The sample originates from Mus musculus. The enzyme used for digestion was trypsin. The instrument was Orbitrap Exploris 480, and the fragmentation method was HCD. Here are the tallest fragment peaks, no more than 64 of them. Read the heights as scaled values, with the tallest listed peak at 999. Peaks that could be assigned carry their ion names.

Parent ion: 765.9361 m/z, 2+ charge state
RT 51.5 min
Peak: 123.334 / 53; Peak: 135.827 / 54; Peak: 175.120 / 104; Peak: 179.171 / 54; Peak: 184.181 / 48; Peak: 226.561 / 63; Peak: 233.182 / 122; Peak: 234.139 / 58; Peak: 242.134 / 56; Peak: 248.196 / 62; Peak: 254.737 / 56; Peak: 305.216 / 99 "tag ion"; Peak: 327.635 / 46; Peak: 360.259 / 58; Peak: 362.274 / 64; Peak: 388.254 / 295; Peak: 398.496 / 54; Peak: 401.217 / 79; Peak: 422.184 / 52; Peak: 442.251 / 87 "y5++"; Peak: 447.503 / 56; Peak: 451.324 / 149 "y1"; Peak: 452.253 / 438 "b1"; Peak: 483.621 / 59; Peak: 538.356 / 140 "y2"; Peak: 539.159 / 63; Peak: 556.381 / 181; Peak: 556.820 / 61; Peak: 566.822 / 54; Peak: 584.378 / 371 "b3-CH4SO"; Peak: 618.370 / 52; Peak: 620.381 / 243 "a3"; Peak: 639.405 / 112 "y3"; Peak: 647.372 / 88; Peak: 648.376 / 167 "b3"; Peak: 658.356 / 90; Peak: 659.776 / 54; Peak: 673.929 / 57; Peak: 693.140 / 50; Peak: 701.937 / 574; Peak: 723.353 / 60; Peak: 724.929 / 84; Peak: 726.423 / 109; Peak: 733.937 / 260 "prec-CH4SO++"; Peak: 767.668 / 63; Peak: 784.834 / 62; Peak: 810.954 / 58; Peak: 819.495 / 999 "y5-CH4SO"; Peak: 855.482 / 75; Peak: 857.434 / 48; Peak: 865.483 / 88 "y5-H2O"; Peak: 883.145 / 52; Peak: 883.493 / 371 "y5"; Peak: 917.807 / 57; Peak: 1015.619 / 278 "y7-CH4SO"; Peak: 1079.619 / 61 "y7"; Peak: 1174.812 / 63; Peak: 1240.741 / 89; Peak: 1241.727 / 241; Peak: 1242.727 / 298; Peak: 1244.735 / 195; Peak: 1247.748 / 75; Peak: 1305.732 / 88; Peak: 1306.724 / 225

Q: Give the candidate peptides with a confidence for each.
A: (+304.21)-M(+15.99)PVPM(+15.99)TSK(+304.21)
Conf.: confident

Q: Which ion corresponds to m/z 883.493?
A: You are looking at y5 at m/z 883.493, which corresponds to the last 5 residues (PMTSK), charge 1+.

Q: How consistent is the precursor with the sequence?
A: +8.7 ppm, based on a calculated m/z of 765.9294.

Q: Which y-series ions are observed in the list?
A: y1, y2, y3, y5 and y7.

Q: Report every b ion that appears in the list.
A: b1 and b3.